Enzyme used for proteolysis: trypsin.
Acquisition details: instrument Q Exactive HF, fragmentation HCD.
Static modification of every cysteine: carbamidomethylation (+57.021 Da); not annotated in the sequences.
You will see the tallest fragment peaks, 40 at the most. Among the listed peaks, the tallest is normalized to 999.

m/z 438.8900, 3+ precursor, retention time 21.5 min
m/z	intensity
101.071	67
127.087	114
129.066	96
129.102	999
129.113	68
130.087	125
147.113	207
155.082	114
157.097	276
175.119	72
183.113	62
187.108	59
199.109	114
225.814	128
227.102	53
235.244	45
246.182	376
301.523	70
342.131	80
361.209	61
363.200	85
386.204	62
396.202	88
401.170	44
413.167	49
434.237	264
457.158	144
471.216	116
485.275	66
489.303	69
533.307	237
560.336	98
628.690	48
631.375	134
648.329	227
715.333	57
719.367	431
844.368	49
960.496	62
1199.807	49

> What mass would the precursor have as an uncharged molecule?
In daltons, 1313.648, from (m/z − 1.00728) × 3.

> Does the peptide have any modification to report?
Nope.

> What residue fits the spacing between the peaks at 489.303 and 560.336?
Measured gap 71.033 versus residue mass 71.037: a match to alanine (A).

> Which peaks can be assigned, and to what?
147.113 is y1, 246.182 is y2, 361.209 is y3, 489.303 is y4, 560.336 is y5, 631.375 is y6, 960.496 is y9, 396.202 is y11³⁺, 129.066 is b2, 129.102 is y1-H2O, 130.087 is y1-NH3, 101.071 is a2, 342.131 is PED internal, 386.204 is AAKD internal, 401.170 is DDVA internal, 457.158 is PEDD internal

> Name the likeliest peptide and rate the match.
AGPEDDVAAKDVK (firm)
Likely interfering peptide: GVADVATSR [z=2] - 157.097 is b2, 175.119 is y1, 363.200 is y3, 434.237 is y4, 533.307 is y5, 648.329 is y6, 719.367 is y7